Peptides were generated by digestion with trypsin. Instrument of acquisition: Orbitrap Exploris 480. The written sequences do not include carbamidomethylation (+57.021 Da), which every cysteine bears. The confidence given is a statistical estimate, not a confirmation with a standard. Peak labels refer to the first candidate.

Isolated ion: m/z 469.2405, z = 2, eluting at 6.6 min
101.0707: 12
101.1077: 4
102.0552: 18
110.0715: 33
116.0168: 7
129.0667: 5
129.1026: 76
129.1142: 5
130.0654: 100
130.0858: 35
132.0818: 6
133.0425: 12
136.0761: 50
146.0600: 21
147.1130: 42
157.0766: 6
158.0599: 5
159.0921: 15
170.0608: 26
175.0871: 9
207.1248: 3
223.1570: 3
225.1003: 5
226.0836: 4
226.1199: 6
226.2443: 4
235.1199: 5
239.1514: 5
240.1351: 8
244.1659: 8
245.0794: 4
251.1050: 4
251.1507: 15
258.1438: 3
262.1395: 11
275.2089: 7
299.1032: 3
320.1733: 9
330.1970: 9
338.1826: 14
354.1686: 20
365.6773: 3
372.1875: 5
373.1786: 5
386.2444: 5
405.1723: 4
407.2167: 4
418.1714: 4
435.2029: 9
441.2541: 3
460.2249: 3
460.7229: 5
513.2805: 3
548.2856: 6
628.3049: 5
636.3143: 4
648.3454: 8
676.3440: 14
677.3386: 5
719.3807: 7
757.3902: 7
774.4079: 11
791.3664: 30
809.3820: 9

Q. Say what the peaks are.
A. 129.1026 (y1-H2O); 136.0761 (imm(Y)); 147.1130 (y1); 130.0858 (y1-NH3); 791.3664 (b6); 676.3440 (b5); 101.0707 (imm(Q)); 262.1395 (y2); 774.4079 (y6); 435.2029 (b3); 330.1970 (y5++); 648.3454 (a5); 757.3902 (y6-NH3); 548.2856 (b4); 373.1786 (y3-NH3); 129.1142 (imm(R)); 372.1875 (y3-H2O); 460.7229 (precursor-NH3++); 101.1077 (imm(K)); 418.1714 (b3-NH3); 251.1050 (a2); 513.2805 (internal DRLQ)

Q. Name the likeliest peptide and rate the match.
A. {"YDRLQDK": "probable, 95%"}

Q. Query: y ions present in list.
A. y1, y2, y5 and y6.